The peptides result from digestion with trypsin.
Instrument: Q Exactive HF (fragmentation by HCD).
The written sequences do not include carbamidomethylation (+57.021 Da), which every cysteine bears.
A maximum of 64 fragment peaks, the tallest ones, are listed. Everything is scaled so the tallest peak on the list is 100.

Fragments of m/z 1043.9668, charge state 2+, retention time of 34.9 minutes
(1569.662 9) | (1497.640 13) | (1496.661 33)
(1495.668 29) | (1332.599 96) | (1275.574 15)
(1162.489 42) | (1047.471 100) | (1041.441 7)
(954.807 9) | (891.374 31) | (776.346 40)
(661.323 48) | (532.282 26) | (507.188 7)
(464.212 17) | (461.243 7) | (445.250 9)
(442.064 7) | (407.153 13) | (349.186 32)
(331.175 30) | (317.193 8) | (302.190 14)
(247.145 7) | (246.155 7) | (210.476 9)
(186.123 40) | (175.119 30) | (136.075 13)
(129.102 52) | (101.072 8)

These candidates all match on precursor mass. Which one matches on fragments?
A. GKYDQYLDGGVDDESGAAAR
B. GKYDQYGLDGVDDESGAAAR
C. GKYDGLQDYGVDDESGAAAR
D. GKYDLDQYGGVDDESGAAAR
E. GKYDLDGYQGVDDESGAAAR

B, which is GKYDQYGLDGVDDESGAAAR.

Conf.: 0.99
Explained peaks: y1 (175.119); y2 (246.155); y3 (317.193); y5 (445.250); y6 (532.282); y7 (661.323); y8 (776.346); y9 (891.374); y11 (1047.471); y12 (1162.489); y13 (1275.574); y14 (1332.599); y15 (1495.668); b2 (186.123); b3 (349.186); b4 (464.212); b3-H2O (331.175); YDQ internal (407.153); Y immonium (136.075); y15 isotope (1496.661)